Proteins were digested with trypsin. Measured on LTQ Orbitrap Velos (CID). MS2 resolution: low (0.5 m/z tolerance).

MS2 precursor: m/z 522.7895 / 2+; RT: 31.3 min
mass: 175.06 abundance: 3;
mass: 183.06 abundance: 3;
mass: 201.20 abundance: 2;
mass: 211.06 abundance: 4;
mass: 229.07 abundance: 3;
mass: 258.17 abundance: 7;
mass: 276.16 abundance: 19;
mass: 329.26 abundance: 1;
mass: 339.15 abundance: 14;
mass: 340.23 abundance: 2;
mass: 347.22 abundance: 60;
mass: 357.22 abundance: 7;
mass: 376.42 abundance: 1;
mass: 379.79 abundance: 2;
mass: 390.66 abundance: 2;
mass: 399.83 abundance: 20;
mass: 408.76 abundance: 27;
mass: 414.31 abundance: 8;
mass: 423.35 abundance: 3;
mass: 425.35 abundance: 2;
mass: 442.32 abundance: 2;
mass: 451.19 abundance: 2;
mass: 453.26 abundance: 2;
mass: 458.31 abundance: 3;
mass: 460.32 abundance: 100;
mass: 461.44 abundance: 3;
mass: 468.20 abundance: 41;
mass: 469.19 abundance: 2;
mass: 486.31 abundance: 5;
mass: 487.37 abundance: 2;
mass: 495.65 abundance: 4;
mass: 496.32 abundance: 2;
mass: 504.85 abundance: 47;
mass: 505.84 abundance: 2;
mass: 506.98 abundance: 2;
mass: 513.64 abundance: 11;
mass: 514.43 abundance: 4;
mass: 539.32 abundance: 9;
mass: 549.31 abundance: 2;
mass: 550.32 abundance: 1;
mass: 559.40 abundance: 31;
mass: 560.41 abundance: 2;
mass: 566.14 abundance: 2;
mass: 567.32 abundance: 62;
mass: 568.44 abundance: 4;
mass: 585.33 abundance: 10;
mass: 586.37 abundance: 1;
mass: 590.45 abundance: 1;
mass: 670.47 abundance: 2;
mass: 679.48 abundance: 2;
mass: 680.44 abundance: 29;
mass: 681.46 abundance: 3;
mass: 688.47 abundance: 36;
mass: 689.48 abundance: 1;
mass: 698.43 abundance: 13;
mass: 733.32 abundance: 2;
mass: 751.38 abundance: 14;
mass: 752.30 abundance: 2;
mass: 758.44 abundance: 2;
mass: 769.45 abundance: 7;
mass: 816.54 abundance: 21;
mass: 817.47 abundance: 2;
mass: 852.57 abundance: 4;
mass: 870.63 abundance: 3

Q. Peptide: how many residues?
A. A total of 9 residues.

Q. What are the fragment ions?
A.
y1	175.06
a2	201.20
b2-18	211.06
b2	229.07
y2-18	258.17
y2	276.16
b3-18	339.15
y3	347.22
b3	357.22
y7-18^2	399.83
y7^2	408.76
y4-18	442.32
y4	460.32
y4 iso1	461.44
b4-18	468.20
b4	486.31
b4 iso1	487.37
prec-18^2	513.64
y5	559.40
y5 iso1	560.41
b5-18	567.32
b5	585.33
b5 iso1	586.37
b6-18	680.44
y6	688.47
y6 iso1	689.48
b6	698.43
b7-18	751.38
b7-18 iso1	752.30
b7	769.45
y7	816.54
y7 iso1	817.47
b8-18	852.57
b8	870.63

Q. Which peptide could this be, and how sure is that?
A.
* EVQEVLATR (confidence 99%)

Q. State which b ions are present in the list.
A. b2, b3, b4, b5, b6, b7 and b8.

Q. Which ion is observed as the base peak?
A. m/z 460.32: y4, the last 4 residues (LATR), charge 1+.

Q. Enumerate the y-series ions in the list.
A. y1, y2, y3, y4, y5, y6 and y7.

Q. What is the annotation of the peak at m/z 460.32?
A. The ion y4 accounts for m/z 460.32: the last 4 residues (LATR), charge 1+.